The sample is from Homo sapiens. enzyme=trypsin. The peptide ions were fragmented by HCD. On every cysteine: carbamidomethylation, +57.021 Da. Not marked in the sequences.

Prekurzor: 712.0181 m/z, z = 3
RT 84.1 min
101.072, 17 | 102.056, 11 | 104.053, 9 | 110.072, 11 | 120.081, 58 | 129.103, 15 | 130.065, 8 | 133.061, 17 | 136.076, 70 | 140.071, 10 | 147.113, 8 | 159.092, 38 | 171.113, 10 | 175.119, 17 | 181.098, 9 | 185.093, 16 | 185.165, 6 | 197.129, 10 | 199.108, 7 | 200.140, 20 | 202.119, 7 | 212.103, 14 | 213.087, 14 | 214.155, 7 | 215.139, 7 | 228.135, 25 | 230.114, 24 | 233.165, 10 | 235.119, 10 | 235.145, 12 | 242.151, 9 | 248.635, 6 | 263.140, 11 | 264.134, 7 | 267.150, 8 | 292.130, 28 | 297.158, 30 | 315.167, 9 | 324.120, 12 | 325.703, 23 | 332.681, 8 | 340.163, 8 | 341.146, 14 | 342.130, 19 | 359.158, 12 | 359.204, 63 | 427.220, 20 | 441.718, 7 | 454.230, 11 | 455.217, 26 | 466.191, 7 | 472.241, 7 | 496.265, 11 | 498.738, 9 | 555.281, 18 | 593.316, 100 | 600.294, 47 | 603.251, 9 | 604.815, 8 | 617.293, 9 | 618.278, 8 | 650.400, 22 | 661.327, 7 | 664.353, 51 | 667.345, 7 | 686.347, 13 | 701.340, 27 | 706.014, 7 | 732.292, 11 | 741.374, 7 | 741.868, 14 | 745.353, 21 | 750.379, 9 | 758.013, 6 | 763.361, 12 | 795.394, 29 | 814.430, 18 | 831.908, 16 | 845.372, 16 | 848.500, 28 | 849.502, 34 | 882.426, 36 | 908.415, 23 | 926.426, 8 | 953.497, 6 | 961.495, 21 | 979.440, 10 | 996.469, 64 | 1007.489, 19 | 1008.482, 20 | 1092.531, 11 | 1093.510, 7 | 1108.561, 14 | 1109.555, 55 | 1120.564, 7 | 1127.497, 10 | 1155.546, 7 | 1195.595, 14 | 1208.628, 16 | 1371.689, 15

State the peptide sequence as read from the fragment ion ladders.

The precursor sits at m/z 712.0181 with charge 3+, so the neutral mass is 2133.032 Da.

y ions read from the C-terminal end; the starting point is water plus a proton (19.018):
y1 175.119: +156.101 = R
y3 359.204: +184.085 = a gap that may be P + S (this step gives no order)
y4 496.265: +137.061 = H
y5 593.316: +97.051 = P
y6 664.353: +71.037 = A
y7 795.394: +131.041 = M
y8 882.426: +87.032 = S
y9 996.469: +114.043 = N
y10 1109.555: +113.086 = L/I
y11 1208.628: +99.073 = V
y12 1371.689: +163.061 = Y
The last y ion falls 762.35 short of MH+, which corresponds to a stretch of undetermined residues

In the b series, reading runs from the N-terminus and begins at a proton (1.007):
b2 230.114: +229.107 = a gap that may be Q + T (this step gives no order)
b3 359.158: +129.044 = E
b4 472.241: +113.083 = L/I
b6 763.361: +291.120 = a gap that may be Q + Y (this step gives no order)
b7 926.426: +163.065 = Y

These singly charged ions give only part of the sequence: <gap 229.107>EL<gap 291.120>YVLNSMAPH<gap 184.085>R. I and L are not distinguished.

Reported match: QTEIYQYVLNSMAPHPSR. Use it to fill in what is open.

229.107: QT, 229.106 by calculation
291.120: YQ, 291.122 by calculation
184.085: PS, 184.085 by calculation
The whole peptide comes to 2133.031 Da, against 2133.032 measured.

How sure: high
Ion assignments:
a1 101.07
E immonium 102.06
M immonium 104.05
H immonium 110.07
Y immonium 136.08
y1 175.12
int PS 185.09
int LN-CO 200.14
a2 202.12
b2-H2O 212.10
b2-NH3 213.09
int LN 228.14
b2 230.11
int PH 235.12
int YV-CO 235.15
y4++ 248.64
int YV 263.14
int YQ-CO 264.13
int YQ 292.13
y5++ 297.16
int LNS 315.17
y6++ 332.68
b3-H2O 341.15
b3-NH3 342.13
b3 359.16
y3 359.20
y8++ 441.72
b4-H2O 454.23
b4-NH3 455.22
b4 472.24
y4 496.27
y9++ 498.74
y10++ 555.28
y5 593.32
y11++ 604.82
b5-H2O 617.29
b5-NH3 618.28
y6 664.35
y12++ 686.35
precursor-H2O+++ 706.01
y13-H2O++ 741.37
y13-NH3++ 741.87
b6-H2O 745.35
y13++ 750.38
b6 763.36
y7 795.39
y14++ 831.91
y8 882.43
b7-H2O 908.42
b7 926.43
y9-NH3 979.44
y9 996.47
b8-H2O 1007.49
y10-NH3 1092.53
y10 1109.56
b9-H2O 1120.56
y11 1208.63
y12 1371.69